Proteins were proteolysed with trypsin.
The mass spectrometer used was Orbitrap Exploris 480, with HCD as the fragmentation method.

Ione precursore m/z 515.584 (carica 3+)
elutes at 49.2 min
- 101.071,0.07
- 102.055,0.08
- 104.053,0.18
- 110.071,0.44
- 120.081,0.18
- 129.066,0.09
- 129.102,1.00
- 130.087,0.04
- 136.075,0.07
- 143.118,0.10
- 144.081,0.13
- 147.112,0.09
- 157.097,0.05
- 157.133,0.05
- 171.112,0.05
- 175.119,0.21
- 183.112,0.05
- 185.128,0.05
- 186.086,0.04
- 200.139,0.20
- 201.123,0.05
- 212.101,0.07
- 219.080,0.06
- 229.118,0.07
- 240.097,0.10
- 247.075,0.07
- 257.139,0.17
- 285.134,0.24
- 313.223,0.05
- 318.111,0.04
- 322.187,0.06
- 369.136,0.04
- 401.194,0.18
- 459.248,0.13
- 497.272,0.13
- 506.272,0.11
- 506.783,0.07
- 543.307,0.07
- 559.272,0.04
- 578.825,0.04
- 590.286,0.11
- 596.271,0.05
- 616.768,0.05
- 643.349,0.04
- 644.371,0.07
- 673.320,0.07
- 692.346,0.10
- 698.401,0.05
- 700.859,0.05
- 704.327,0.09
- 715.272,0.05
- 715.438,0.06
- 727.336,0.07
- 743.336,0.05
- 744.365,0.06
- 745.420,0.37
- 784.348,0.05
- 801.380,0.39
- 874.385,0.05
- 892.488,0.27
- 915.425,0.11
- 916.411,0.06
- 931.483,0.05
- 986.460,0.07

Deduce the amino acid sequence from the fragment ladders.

Neutral mass 1543.730 Da (precursor m/z 515.584, 3+).

y-ion ladder, read starting at the C-terminus, from H2O plus a proton (19.018):
y1 175.119: +156.101 = R
y2 322.187: +147.068 = F
y3 459.248: +137.061 = H
y4 590.286: +131.038 = M
y5 704.327: +114.041 = N
y6 801.380: +97.053 = P
y7 915.425: +114.045 = N
y8 986.460: +71.035 = A
Between the last y ion and the whole peptide (MH+): 558.28 = an unread stretch

The b ions, taken from the N-terminus, build up from a proton (1.007):
b2 200.139: +199.132 = perhaps A + K (order unknown)
b3 313.223: +113.084 = L/I
b ion 744.365: +431.142 = an unread stretch

The complement of y 986.460 lies 246.06 from b 313.223: perhaps D + M (order unknown)

So far the sequence reads <199.132>L<246.06>ANPNMHFR, with masses in place of the unread parts. Any L could be I.

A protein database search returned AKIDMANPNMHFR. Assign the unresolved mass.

199.132: AK, 199.132 by calculation
246.06: DM, 246.067 by calculation
The whole peptide comes to 1543.739 Da, against 1543.730 measured.

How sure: 0.99
Annotated peaks: 110.071 (Imm-H), 801.380 (y_6), 175.119 (y_1), 200.139 (b_2), 401.194 (y_6^2), 104.053 (Imm-M), 120.081 (Imm-F), 459.248 (y_3), 590.286 (y_4), 915.425 (y_7), 704.327 (y_5), 727.336 (b_7-NH3), 986.460 (y_8), 322.187 (y_2), 744.365 (b_7), 616.768 (y_10^2), 784.348 (y_6-NH3), 313.223 (b_3), 183.112 (b_2-NH3), 318.111 (internal-DMA)